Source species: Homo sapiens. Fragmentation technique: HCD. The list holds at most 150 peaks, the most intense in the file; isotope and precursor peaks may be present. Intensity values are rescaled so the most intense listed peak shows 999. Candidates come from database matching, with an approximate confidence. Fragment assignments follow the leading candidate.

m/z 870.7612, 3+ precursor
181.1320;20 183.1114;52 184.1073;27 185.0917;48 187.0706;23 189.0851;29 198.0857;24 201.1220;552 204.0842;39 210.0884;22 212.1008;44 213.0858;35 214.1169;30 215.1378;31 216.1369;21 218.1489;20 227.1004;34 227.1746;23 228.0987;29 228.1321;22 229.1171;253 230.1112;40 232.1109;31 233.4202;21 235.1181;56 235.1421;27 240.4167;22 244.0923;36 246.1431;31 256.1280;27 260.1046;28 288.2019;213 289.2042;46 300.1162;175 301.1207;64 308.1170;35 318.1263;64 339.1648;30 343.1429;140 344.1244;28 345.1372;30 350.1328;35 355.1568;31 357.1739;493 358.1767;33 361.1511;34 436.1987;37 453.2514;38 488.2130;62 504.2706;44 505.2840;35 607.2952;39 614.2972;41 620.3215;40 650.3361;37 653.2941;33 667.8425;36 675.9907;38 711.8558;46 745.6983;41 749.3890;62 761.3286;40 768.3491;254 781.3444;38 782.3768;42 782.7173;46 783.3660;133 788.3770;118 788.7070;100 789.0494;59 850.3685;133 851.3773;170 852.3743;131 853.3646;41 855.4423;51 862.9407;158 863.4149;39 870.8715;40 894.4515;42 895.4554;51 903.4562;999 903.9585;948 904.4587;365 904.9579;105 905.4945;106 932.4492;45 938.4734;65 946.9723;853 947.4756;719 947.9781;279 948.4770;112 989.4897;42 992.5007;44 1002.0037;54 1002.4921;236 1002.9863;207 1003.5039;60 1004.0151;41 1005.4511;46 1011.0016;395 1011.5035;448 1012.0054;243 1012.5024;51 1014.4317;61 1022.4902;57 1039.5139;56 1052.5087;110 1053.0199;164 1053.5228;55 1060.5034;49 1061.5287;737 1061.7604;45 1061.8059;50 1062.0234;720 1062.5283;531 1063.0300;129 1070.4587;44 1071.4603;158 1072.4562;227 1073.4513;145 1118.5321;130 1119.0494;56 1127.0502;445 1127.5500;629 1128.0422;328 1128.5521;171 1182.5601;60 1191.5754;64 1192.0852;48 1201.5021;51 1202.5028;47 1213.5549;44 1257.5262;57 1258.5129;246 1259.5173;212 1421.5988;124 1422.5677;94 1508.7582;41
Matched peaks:
185.0917	SP internal
201.1220	a2
210.0884	y3-NH3++
212.1008	TQ-H2O internal
215.1378	TI internal
229.1171	b2
230.1112	TQ internal
232.1109	QM-CO internal
260.1046	QM internal
318.1263	y2-NH3
339.1648	b3-H2O
343.1429	QMT-H2O internal
357.1739	b3
358.1767	b3 M+1
361.1511	QMT internal
436.1987	y3
453.2514	y7++
488.2130	b4
667.8425	y12++
749.3890	y6
894.4515	y17-H2O++
903.4562	y17++
903.9585	y17++ M+1
904.4587	y17++ M+2
904.9579	y17++ M+3
905.4945	y7
938.4734	y18-NH3++
946.9723	y18++
947.4756	y18++ M+1
947.9781	y18++ M+2
948.4770	y18++ M+3
1002.0037	y19-H2O++
1002.4921	y19-NH3++
1002.9863	y19-NH3++ M+1
1011.0016	y19++
1011.5035	y19++ M+1
1012.0054	y19++ M+2
1012.5024	y19++ M+3
1022.4902	b20-NH3++
1052.5087	y20-H2O++
1053.0199	y20-NH3++
1053.5228	y20-NH3++ M+1
1060.5034	y9-NH3
1061.5287	y20++
1062.0234	y20++ M+1
1062.5283	y20++ M+2
1063.0300	y20++ M+3
1118.5321	y21-NH3++
1127.0502	y21++
1127.5500	y21++ M+1
1128.0422	y21++ M+2
1128.5521	y21++ M+3
1182.5601	y22-NH3++
Proposed sequence: DIQMTQSPSSLSASVGDRVTITC(cam)R selected as M+1 (prob. 90%)
Modifications: carbamidomethylation on C23
Elemental formula: C105H181N33O40S2
Monoisotopic mass: 2608.2585 Da
Matched intensity: 70%
Backbone bonds with an ion: 10 of 23
Stretches of unproven order: D1-I2, P8-S12, A13-D17, V19-I21, T22-R24